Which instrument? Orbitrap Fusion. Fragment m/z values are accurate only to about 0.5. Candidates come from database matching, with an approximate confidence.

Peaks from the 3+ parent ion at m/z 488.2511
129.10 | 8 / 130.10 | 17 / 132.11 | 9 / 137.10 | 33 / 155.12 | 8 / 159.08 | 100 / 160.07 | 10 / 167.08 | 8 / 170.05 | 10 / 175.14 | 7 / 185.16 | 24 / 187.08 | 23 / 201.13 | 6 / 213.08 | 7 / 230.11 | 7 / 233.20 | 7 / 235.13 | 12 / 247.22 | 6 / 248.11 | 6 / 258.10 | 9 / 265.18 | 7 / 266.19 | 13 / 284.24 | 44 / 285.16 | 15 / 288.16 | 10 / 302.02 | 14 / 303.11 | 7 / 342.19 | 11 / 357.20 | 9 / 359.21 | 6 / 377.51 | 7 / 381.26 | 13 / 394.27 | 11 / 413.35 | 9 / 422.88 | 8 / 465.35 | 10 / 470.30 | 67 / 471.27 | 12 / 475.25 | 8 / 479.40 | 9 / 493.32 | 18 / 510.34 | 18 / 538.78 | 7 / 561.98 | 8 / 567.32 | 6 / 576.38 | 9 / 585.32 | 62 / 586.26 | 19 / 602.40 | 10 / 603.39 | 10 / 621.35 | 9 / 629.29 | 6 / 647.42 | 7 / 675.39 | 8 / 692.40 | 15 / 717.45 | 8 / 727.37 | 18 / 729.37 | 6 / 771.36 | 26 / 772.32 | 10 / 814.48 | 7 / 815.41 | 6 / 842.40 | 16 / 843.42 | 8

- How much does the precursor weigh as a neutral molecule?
  1461.731 Da, calculated as (m/z − 1.00728) × 3.

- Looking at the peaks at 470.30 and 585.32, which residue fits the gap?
  The spacing comes out at 115.02. That corresponds to aspartate (D), residue mass 115.03.

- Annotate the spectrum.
  185.16 y1, 284.24 y2, 413.35 y3, 470.30 y4, 585.32 y5, 771.36 y6, 842.40 y7, 265.18 b2, 394.27 b3, 493.32 b4, 621.35 b5, 692.40 b6, 167.08 y1-H2O, 266.19 y2-H2O, 567.32 y5-H2O, 475.25 b4-H2O, 603.39 b5-H2O, 675.39 b6-NH3, 465.35 a4, 159.08 imm W, 471.27 y4 13C, 586.26 y5 13C, 772.32 y6 13C, 843.42 y7 13C

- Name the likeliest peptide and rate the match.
  K[Label:13C(6)15N(2)]QEVQAWDGEVR[Label:13C(6)15N(4)], probability 0.99

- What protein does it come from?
  Ubiquitin carboxyl-terminal hydrolase 5 (USP5, P45974), residues 163 to 174.

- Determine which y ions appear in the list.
  y1, y2, y3, y4, y5, y6 and y7.